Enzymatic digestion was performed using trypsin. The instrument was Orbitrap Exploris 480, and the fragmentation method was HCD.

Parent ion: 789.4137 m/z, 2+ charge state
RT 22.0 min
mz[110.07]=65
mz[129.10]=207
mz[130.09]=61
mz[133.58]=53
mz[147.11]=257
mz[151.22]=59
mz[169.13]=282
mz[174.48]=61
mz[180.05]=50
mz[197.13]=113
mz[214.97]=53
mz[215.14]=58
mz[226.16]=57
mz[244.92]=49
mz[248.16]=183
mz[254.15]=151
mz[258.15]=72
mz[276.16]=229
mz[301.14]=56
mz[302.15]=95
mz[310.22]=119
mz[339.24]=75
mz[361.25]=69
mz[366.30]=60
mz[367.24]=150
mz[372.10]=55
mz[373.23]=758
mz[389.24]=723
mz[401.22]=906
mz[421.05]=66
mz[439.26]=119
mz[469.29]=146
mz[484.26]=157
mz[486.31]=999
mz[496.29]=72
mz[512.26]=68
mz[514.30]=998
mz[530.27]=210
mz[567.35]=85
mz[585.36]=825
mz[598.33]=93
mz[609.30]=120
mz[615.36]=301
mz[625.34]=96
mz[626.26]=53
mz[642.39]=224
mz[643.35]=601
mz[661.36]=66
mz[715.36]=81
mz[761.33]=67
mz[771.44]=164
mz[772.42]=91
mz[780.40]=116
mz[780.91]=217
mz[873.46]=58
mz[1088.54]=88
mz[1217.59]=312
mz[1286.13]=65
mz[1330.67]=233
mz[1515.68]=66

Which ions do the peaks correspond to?
  129.10 y1-H2O
  130.09 y1-NH3
  147.11 y1
  248.16 y2
  361.25 y3
  609.30 b10^2+
  780.40 p-H2O^2+
  780.91 p-NH3^2+
  873.46 b7
  1088.54 b9
  1217.59 b10
  1330.67 b11

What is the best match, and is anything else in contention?
MRELIETSQELTK
Conf.: 0.90